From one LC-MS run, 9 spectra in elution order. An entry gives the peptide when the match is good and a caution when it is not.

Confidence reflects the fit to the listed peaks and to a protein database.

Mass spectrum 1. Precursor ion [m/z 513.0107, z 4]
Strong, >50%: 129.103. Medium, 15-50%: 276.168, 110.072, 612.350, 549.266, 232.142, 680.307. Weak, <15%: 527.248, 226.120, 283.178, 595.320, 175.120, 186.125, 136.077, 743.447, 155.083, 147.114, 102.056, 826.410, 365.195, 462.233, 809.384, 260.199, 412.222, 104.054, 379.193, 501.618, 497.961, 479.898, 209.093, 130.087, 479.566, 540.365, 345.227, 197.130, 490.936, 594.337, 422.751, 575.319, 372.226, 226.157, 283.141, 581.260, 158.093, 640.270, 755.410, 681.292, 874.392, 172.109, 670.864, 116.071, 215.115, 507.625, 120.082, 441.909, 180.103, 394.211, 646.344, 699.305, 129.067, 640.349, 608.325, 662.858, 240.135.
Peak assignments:
175.12	y1 +R
276.17	y2 +T
462.23	y4 +AD
549.27	y5 +S
680.31	y6 +M
874.39	y8 +GH
479.57	y14^3
612.35	b5
158.09	y1-NH3
594.34	b5-H2O
595.32	b5-NH3
226.12	int. PGA
104.05	immonium M
110.07	immonium H
479.90	y14^3 iso1
Shortlist:
1. QIVRDPGAHSLGHMSADTR picked at isotope +1 - 90%
PTMs: none; Theoretical neutral mass: 2047.0018 Da

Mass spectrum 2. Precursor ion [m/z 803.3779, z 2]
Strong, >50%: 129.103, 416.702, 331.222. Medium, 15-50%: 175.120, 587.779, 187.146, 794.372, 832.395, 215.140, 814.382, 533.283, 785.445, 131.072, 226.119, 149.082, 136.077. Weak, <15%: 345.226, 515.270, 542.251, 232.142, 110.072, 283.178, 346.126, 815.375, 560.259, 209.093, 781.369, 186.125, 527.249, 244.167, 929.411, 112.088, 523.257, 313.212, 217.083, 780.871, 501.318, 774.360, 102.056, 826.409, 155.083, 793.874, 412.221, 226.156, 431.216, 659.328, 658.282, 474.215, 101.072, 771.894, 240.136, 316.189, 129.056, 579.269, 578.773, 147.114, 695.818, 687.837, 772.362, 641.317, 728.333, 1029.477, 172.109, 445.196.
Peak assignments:
175.12	y1 +R
331.22	y2 +R
533.28	y4 +SD
832.40	y7 +SPD
416.70	y7^2
523.26	y9^2 +VN
587.78	y10^2 +E
695.82	y12^2 +TD
215.14	b2 +TL
316.19	b3 +T
431.22	b4 +D
560.26	b5 +E
659.33	b6 +V
313.21	y2-H2O
515.27	y4-H2O
728.33	y6-NH3
814.38	y7-H2O
815.38	y7-NH3
929.41	y8-NH3
578.77	y10-H2O^2
579.27	y10-NH3^2
542.25	b5-H2O
641.32	b6-H2O
187.15	a2
793.87	prec-H2O^2
794.37	prec-NH3^2
217.08	int. TD
346.13	int. TDE
445.20	int. TDEV
102.06	immonium E
112.09	immonium R-NH3
Shortlist:
1. TLTDEVNSPDSDRR picked at isotope +1 - 75%
2. TLTDEVN[Deamidated]SPDSDRR - 15%
A deamidated peptide is hard to tell from a heavier isotope of the unmodified one.

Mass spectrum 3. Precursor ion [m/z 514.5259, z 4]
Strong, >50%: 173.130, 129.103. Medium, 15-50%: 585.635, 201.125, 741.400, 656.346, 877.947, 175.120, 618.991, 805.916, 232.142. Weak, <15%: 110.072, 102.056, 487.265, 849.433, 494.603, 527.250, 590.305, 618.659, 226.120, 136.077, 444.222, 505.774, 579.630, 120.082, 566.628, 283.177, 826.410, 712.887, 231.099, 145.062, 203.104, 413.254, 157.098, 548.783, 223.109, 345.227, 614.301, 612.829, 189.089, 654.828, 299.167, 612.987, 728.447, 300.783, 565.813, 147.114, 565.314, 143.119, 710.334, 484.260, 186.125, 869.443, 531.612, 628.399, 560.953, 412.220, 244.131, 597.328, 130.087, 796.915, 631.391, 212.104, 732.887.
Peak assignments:
175.12	y1 +R
597.33	y4 +HRE
299.17	y4^2
484.26	y7^2 +QLE
548.78	y8^2 +E
612.83	y9^2 +K
656.35	y10^2 +S
712.89	y11^2 +L
741.40	y12^2 +G
494.60	y12^3
805.92	y13^2 +E
849.43	y14^2 +S
566.63	y14^3
877.95	y15^2 +G
585.64	y15^3
618.66	y16^3 +V
201.13	b2 +SL
732.89	y12-NH3^2
796.92	y13-H2O^2
869.44	y15-NH3^2
173.13	a2
129.10	int. VG-CO
145.06	int. GS
157.10	int. VG
226.12	int. VGS-H2O
244.13	int. VGS
102.06	immonium E
110.07	immonium H
618.99	y16^3 iso1
Shortlist:
1. SLVGSEGLSKEQLEHRER picked at isotope +1 - 99%
PTMs: none; Theoretical neutral mass: 2053.0552 Da

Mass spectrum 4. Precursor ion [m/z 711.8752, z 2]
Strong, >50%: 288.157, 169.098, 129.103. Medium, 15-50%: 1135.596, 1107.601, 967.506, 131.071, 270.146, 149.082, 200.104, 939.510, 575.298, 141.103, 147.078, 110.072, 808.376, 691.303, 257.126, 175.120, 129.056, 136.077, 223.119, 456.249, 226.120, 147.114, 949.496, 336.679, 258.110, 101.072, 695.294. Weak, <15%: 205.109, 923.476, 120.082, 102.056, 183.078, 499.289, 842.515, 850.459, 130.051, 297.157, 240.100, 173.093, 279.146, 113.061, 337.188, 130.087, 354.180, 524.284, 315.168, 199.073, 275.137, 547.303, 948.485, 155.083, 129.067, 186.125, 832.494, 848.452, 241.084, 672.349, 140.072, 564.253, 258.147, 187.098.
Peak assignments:
288.16	y3 +PAT
456.25	y5 +PA
848.45	y9
575.30	b5
672.35	b6 +P
967.51	b9 +PPT
1135.60	b11 +PA
102.06	y1-H2O
173.09	y2-H2O
270.15	y3-H2O
949.50	b9-H2O
547.30	a5
939.51	a9
1107.60	a11
337.19	int. PAPA
136.08	immonium Y
Shortlist:
1. RPSYAPPPTPAPAT - 75%

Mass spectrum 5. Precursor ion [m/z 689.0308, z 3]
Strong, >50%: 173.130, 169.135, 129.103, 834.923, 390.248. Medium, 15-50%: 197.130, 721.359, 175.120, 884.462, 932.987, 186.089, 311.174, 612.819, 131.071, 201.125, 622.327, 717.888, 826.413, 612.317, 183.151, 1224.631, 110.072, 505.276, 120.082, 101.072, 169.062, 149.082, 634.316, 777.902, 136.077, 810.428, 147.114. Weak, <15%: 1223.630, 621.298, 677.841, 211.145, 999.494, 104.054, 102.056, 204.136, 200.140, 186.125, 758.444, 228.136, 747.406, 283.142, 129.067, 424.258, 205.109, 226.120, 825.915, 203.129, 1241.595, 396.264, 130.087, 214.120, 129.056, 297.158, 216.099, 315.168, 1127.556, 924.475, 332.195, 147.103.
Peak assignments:
175.12	y1 +R
390.25	y3 +SK
505.28	y4 +N[Deamidated]
634.32	y5 +E
747.41	y6 +L
884.46	y7 +H
999.49	y8 +D
1127.56	y9 +Q
1241.60	y10 +N
621.30	y10^2
677.84	y11^2 +L
721.36	y12^2 +S
777.90	y13^2 +L
834.92	y14^2 +N
932.99	y16^2 +PV
622.33	y16^3
201.13	b2 +TV
825.92	y14-H2O^2
826.41	y14-NH3^2
924.48	y16-NH3^2
173.13	a2
169.14	int. VP-CO
186.13	int. VN-CO
197.13	int. VP
200.14	int. NL-CO
214.12	int. VN
228.14	int. NL
297.16	int. NLS-H2O
311.17	int. PVN
315.17	int. NLS
424.26	int. PVNL
101.07	immonium Q
102.06	immonium E
110.07	immonium H
Shortlist:
1. TVPVNLSLNQDHLEN[Deamidated]SKR - 99%
PTMs: deamidation on N15; Theoretical neutral mass: 2064.0600 Da

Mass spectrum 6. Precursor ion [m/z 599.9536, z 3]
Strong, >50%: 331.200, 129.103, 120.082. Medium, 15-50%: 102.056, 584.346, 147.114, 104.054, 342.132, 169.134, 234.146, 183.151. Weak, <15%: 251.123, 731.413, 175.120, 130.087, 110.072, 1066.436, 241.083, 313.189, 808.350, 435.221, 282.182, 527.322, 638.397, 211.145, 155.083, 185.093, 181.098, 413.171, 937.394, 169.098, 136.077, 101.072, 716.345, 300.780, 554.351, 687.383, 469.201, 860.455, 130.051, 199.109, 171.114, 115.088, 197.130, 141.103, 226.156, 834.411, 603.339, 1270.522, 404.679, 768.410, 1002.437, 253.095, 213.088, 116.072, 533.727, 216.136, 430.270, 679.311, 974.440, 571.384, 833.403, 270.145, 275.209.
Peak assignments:
147.11	y1 +K
234.15	y2 +S
331.20	y3 +P
430.27	y4 +V
527.32	y5 +P
584.35	y6 +G
731.41	y7 +F
860.46	y8 +E
833.40	y14^2
435.22	b3 +MFR
679.31	b5 +PM[Oxidation]
808.35	b6 +E
404.68	b6^2
937.39	b7 +E
469.20	b7^2
1066.44	b8 +E
533.73	b8^2
1270.52	b10 +FG
129.10	y1-H2O
130.09	y1-NH3
216.14	y2-H2O
313.19	y3-H2O
1002.44	b8-CH4SO
251.12	a2
155.08	int. GP
169.13	int. PV-CO
185.09	int. PS
197.13	int. PV
102.06	immonium E
104.05	immonium M
120.08	immonium F
Shortlist:
1. MFRPM[Oxidation]EEEFGPVPSK picked at isotope +1 - 98%
PTMs: oxidation on M5; Theoretical neutral mass: 1795.8273 Da

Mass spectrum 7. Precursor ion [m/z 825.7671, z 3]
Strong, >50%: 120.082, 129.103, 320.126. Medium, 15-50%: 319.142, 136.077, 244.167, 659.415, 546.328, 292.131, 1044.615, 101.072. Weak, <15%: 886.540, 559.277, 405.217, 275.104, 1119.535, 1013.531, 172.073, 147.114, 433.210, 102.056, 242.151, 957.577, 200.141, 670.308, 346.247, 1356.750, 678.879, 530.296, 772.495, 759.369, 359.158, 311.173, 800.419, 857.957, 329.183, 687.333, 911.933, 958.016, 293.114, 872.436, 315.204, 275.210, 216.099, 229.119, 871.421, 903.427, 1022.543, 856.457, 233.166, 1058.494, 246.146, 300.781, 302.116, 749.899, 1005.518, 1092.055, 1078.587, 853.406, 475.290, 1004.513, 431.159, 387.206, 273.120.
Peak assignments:
147.11	y1 +K
275.21	y2 +K
346.25	y3 +A
475.29	y4 +E
546.33	y5 +A
659.42	y6 +L
772.50	y7 +L
886.54	y8 +N
957.58	y9 +A
1044.62	y10 +S
1356.75	y13 +PSQ
678.88	y13^2
857.96	y16^2 +KDD
958.02	y18^2 +SL
1078.59	y20^2 +IQ
320.13	b3 +N[Deamidated]GF
433.21	b4 +I
1004.51	b9
1119.54	b10 +D
129.10	y1-H2O
1013.53	y19-NH3^2
302.12	b3-H2O
292.13	a3
405.22	a4
200.14	int. AK
216.10	int. QS
242.15	int. IQ
273.12	int. SAN
311.17	int. IQS-H2O
329.18	int. IQS
359.16	int. KDD
101.07	immonium Q
102.06	immonium E
120.08	immonium F
Shortlist:
1. N[Deamidated]GFIQSLKDDPSQSANLLAEAKK - 85%
PTMs: deamidation on N1; Theoretical neutral mass: 2474.2653 Da

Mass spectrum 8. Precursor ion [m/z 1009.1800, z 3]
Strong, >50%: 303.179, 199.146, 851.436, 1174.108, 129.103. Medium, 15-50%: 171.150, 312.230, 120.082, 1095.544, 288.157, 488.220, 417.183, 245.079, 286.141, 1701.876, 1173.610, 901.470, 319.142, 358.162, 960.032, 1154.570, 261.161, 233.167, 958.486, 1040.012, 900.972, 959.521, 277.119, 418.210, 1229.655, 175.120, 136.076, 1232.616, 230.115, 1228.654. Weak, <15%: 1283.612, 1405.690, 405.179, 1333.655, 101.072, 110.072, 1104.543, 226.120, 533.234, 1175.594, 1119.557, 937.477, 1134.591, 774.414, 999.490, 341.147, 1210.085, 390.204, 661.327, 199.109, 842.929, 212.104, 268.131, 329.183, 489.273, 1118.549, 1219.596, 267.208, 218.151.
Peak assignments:
175.12	y1 +R
303.18	y2 +Q
418.21	y3 +D
533.23	y4 +D
661.33	y5 +K
774.41	y6 +L
937.48	y7 +Y
1095.54	y9 +SA
1232.62	y10 +H
1333.66	y11 +T
1701.88	y15
851.44	y15^2
900.97	y16^2 +V
958.49	y17^2 +D
1040.01	y18^2 +Y
1154.57	y20^2 +TQ
1283.61	y22^2 +EQ[Deamidated]
199.15	b2 +VV
312.23	b3 +I
842.93	y15-NH3^2
1210.09	y21-H2O^2
171.15	a2
212.10	int. TQ-H2O
230.12	int. TQ
233.17	int. IF-CO
261.16	int. IF
277.12	int. FE
390.20	int. IFE
489.27	int. VIFE
101.07	immonium Q
110.07	immonium H
120.08	immonium F
136.08	immonium Y
901.47	y16^2 iso1
Shortlist:
1. VVIFEQ[Deamidated]TQYDVPSLATHSAYLKDDQR picked at isotope +1 - 45%
2. VVIFEQTQYDVPSLATHSAYLKDDQR picked at isotope +2 - 25%
3. VVIFEQTQ[Deamidated]YDVPSLATHSAYLKDDQR picked at isotope +1 - 15%
A deamidated peptide is hard to tell from a heavier isotope of the unmodified one.

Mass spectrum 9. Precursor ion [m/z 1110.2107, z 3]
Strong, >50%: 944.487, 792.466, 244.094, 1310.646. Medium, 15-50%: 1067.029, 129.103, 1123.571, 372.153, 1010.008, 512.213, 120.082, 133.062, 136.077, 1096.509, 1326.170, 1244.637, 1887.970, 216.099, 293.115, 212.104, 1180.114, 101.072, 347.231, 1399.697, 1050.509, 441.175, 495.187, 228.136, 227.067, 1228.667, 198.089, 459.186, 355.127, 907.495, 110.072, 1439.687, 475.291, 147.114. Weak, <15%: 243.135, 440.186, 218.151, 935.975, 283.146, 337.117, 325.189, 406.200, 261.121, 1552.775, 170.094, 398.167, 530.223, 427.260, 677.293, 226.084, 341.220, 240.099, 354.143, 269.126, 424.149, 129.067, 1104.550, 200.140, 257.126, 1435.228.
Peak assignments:
147.11	y1 +K
347.23	y3 +SL
475.29	y4 +Q
792.47	y7 +GFI
907.50	y8 +N[Deamidated]
1887.97	y16
944.49	y16^2
1010.01	y17^2 +M
1067.03	y18^2 +N
1123.57	y19^2 +L
1180.11	y20^2 +I
1244.64	y21^2 +E
1326.17	y22^2 +Y
1399.70	y23^2 +F
1435.23	y24^2 +A
244.09	b2 +DQ
372.15	b3 +Q
459.19	b4 +S
530.22	b5 +A
677.29	b6 +F
129.10	y1-H2O
935.98	y16-NH3^2
226.08	b2-H2O
227.07	b2-NH3
354.14	b3-H2O
355.13	b3-NH3
441.18	b4-H2O
512.21	b5-H2O
216.10	a2
200.14	int. LN-CO
212.10	int. PN
228.14	int. LN
243.14	int. EI
257.13	int. QQ
293.12	int. YE
325.19	int. PNL
341.22	int. ILN
406.20	int. YEI
440.19	int. FYE
101.07	immonium Q
120.08	immonium F
136.08	immonium Y
Shortlist:
1. DQQSAFYEILNMPNLNEEQRN[Deamidated]GFIQSLK picked at isotope +1 - 90%
PTMs: deamidation on N21; Theoretical neutral mass: 3326.5878 Da

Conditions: Taxonomy: Homo sapiens. Recorded for this sample: treatment: BRG1 immunoprecipitation; extract: chromatin-bound proteins (RIME); method: Q Exactive HF, data-dependent MS2, label-free. Protease: trypsin. MS/MS fragmentation: HCD.